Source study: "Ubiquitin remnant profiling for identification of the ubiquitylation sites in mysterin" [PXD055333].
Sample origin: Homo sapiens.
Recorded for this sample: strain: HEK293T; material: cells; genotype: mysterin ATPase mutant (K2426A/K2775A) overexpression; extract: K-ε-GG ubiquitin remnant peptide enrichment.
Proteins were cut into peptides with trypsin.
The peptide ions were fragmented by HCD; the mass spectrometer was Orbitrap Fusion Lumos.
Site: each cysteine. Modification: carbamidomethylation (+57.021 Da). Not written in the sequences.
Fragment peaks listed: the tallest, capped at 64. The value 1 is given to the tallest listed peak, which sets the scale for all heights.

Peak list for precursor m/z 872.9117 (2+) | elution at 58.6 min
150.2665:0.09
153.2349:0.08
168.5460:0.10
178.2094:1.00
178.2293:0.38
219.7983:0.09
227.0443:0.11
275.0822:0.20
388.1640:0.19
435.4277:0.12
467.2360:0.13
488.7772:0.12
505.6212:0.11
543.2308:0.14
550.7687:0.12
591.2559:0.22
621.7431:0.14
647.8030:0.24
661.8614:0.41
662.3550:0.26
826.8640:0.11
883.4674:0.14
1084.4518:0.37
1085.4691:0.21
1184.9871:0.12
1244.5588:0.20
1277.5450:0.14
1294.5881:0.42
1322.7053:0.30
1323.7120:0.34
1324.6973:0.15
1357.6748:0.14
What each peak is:
m/z 275.0822: b2
m/z 388.1640: b3
m/z 1244.5588: y9
m/z 1357.6748: y10
Rank 1: CNLLAEKQYGFCK[GG] (confidence 60%); CNLLAEK[GG]QYGFCK (confidence 30%)
The site of the modification is ambiguous.
Precursor neutral mass: 1743.809 Da